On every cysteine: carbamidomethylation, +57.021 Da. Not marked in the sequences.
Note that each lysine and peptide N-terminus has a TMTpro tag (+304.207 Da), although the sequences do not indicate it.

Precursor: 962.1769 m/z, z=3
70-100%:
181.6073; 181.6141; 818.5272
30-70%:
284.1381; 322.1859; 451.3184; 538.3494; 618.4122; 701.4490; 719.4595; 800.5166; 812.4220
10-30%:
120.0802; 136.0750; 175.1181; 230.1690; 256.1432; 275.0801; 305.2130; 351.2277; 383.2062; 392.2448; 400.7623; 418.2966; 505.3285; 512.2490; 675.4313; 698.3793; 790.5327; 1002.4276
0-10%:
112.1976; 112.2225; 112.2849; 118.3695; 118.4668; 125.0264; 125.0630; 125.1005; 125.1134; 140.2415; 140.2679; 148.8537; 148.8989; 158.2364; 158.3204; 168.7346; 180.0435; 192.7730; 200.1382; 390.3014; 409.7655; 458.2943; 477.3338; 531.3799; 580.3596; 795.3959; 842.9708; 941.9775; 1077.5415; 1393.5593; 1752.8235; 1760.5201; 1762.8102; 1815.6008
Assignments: y(1) +K at 451.3184, y(2) +S at 538.3494, y(3) +C at 698.3793, y(4) +N at 812.4220, b(1) +S at 392.2448, b(2) +I at 505.3285, b(3) +L at 618.4122, b(4) +T at 719.4595, b(5) +V at 818.5272, y(4)-NH3 at 795.3959, b(4)-H2O at 701.4490, b(5)-H2O at 800.5166, a(2) at 477.3338, a(5) at 790.5327, internal VPW at 383.2062, internal PWVE at 512.2490, tag ion at 305.2130
Top hit: SILTVPWVELGGECNINCSK
Estimated probability: 90%
Other candidates: -
Elemental formula: C114[13C]14H208N28[15N]4O38S2
Share of listed intensity explained: 46%
Backbone bonds with an ion: 9 of 19
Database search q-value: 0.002
Protein's organism: Homo sapiens
Stretches of unproven order: P6-I16

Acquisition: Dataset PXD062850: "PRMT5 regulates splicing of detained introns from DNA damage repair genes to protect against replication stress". Organism(s): Homo sapiens. Experimental condition: material: Merkel cell carcinoma cells. Proteolytic enzyme: trypsin. Instrument = Orbitrap Eclipse; fragmentation = HCD.